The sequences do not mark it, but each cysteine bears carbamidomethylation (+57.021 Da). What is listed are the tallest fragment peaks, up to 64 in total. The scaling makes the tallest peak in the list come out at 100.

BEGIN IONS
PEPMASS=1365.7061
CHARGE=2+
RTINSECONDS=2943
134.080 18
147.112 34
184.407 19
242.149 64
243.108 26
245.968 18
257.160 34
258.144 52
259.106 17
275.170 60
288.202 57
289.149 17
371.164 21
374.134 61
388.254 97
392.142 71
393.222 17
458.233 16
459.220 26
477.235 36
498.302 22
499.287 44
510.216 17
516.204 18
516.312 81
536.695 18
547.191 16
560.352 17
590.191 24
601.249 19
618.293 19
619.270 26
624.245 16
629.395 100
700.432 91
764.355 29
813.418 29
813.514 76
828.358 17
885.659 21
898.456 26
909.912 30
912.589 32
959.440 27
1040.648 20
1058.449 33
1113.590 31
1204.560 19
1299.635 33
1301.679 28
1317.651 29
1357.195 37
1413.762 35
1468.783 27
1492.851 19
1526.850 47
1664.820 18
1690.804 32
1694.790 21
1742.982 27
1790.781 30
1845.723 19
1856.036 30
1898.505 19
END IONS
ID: EFDINQQNSKIEDEQVLALQLQK
How sure: almost certain
Modified residues: none | Precursor mass error: +3.8 ppm | Explained intensity: 66% | Backbone bonds with an ion: 15 of 22 | Precursor neutral mass: 2729.398 Da | Order not fixed by the main ion series: E1-D3, N8-K10, E12-E14
Peak assignments: y(1) at 147.112, LQ internal at 242.149, NQ internal at 243.108, y(2)-H2O at 257.160, y(2)-NH3 at 258.144, b(2)-H2O at 259.106, y(2) at 275.170, NQQ internal at 371.164, b(3)-H2O at 374.134, y(3) at 388.254, b(3) at 392.142, QNSK internal at 458.233, y(4)-H2O at 498.302, y(4)-NH3 at 499.287, y(4) at 516.312, b(5) at 619.270, y(5) at 629.395, y(6) at 700.432, y(7) at 813.514, b(15)++ at 909.912, y(8) at 912.589, b(16)++ at 959.440, y(9) at 1040.648, b(9)-H2O at 1058.449, y(19)++ at 1113.590, b(10) at 1204.560, b(11)-H2O at 1299.635, b(11) at 1317.651, precursor-NH3++ at 1357.195, y(12) at 1413.762, y(13) at 1526.850, y(16) at 1856.036

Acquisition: Biological source: Homo sapiens. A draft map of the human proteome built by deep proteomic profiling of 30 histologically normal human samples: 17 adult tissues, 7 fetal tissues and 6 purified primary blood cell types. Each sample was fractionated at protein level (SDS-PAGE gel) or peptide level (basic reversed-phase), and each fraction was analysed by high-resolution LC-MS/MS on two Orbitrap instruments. Sample conditions: clinical group: histologically normal; time: fetal; material: heart; extract: basic reversed-phase peptide fractionation; method: basic reversed-phase fractionation, LTQ Orbitrap Elite; fraction: 19. Enzyme used for proteolysis: trypsin. Fragmentation was done with HCD.